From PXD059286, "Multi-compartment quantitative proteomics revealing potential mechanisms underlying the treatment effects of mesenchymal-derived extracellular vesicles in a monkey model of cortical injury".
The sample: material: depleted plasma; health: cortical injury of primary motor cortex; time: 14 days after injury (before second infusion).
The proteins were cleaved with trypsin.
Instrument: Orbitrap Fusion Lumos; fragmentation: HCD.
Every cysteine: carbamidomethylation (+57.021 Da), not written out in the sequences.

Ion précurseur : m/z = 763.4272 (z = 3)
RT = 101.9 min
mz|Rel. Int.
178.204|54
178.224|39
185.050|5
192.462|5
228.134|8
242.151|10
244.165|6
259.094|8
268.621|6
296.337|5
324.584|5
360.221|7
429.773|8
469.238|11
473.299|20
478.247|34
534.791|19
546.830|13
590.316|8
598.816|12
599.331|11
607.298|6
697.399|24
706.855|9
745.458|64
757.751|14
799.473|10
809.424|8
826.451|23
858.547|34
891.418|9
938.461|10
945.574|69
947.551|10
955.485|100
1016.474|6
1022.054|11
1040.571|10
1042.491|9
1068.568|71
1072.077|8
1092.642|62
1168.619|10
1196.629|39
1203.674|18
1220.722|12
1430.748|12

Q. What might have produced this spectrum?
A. QIRGLEEELQFSLGSKINVK [confident, 99%]

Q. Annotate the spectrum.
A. 360.221 (y3), 473.299 (y4), 745.458 (y7), 858.547 (y8), 429.773 (y8++), 945.574 (y9), 1092.642 (y10), 546.830 (y10++), 1220.722 (y11), 242.151 (b2), 697.399 (b6), 826.451 (b7), 955.485 (b8), 478.247 (b8++), 1068.568 (b9), 534.791 (b9++), 1196.629 (b10), 598.816 (b10++), 1430.748 (b12), 1022.054 (b18++), 1203.674 (y11-NH3), 1072.077 (y19-NH3++), 809.424 (b7-NH3), 938.461 (b8-NH3), 469.238 (b8-H2O++), 706.855 (b12-H2O++), 1040.571 (a9), 757.751 (precursor-NH3+++), 228.134 (IN internal), 259.094 (EE internal)

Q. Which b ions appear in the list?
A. b2, b6, b7, b8, b9, b10, b12 and b18.